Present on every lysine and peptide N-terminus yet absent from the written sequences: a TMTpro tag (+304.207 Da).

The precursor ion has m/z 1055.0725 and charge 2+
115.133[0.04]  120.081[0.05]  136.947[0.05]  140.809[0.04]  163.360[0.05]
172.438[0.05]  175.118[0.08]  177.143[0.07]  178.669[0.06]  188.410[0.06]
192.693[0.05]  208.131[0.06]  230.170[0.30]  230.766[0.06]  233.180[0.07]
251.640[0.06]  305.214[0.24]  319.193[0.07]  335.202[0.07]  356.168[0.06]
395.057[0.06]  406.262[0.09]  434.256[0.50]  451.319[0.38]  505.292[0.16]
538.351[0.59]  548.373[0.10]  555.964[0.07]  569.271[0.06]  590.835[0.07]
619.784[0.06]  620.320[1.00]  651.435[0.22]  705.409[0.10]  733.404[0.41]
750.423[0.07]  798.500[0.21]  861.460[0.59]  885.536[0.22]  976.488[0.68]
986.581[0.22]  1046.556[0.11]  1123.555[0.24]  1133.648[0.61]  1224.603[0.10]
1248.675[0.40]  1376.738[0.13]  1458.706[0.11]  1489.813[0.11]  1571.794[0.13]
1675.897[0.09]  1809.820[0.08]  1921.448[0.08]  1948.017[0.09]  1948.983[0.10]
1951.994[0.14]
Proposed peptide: EADIQN(+0.98)FTSFISK
Conf.: 99%
Formula: C83[13C]14H151N17[15N]4O30
Theoretical neutral mass: 2108.1287 Da
Error: +0.8 ppm
Source protein: Enoyl-CoA delta isomerase 1, mitochondrial (Eci1, P42125)
Residues: 258-270
Stretches of unproven order: none
Fragment matches: 451.319 y1; 538.351 y2; 651.435 y3; 798.500 y4; 885.536 y5; 986.581 y6; 1133.648 y7; 1248.675 y8; 1376.738 y9; 1489.813 y10; 1675.897 y12; 434.256 b1; 505.292 b2; 620.320 b3; 733.404 b4; 861.460 b5; 976.488 b6; 1123.555 b7; 1224.603 b8; 1458.706 b10; 1571.794 b11; 406.262 a1; 705.409 a4; 1046.556 precursor-NH3++; 120.081 Imm-F; 305.214 cleaved tag

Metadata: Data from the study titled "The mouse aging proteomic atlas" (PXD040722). In terms of species, the sample is from Mus musculus. The sample was digested using trypsin. Instrument = Orbitrap Fusion Lumos.